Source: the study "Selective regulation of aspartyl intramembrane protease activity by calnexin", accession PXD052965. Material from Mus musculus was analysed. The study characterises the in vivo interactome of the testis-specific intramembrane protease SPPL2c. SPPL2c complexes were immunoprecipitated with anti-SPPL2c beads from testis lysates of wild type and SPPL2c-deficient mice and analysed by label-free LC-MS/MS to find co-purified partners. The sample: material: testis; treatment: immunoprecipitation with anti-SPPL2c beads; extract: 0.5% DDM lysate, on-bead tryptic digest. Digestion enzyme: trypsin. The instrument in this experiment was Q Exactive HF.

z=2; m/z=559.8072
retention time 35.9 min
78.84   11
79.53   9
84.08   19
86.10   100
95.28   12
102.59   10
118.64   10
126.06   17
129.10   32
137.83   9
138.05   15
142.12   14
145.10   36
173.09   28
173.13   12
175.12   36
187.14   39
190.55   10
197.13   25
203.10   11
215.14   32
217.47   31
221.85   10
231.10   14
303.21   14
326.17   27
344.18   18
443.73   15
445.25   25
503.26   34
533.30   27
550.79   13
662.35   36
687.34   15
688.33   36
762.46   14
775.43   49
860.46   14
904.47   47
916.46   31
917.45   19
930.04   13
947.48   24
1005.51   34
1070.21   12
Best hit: ITELETEKR
How sure: 0.99
PTMs: none | Theoretical neutral mass: 1117.5979 Da | Share of listed intensity explained: 53% | Bond coverage: 7 of 8 | Source protein: Axonemal dynein light intermediate polypeptide 1 (Dnali1, Q8BVN8) | Location: 193-201 | Observed mass: 1117.600 Da
What each peak is:
175.12  y1 +R
303.21  y2 +K
533.30  y4 +TE
662.35  y5 +E
775.43  y6 +L
904.47  y7 +E
1005.51  y8 +T
503.26  y8 2+
215.14  b2 +IT
344.18  b3 +E
197.13  b2-H2O
326.17  b3-H2O
187.14  a2
203.10  internal-TE-CO
231.10  internal-TE
84.08  immonium K-NH3
86.10  immonium L/I